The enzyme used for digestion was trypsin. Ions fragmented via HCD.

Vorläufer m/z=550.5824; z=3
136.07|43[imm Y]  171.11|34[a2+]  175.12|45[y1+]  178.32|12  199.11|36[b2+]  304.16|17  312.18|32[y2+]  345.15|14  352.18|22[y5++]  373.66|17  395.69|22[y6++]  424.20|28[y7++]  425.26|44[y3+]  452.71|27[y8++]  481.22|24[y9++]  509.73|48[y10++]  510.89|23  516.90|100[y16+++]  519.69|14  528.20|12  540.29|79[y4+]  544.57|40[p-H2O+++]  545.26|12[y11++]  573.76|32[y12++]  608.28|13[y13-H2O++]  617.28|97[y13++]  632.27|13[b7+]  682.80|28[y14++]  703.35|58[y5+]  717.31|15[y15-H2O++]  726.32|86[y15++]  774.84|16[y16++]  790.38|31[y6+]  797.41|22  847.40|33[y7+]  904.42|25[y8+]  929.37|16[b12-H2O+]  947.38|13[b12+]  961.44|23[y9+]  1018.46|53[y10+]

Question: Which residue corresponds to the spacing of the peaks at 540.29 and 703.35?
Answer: Delta = 163.06; match: tyrosine (Y) (residue mass 163.06).

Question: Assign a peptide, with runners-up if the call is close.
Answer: TPSMSGAGGGGSYDLHR (0.99)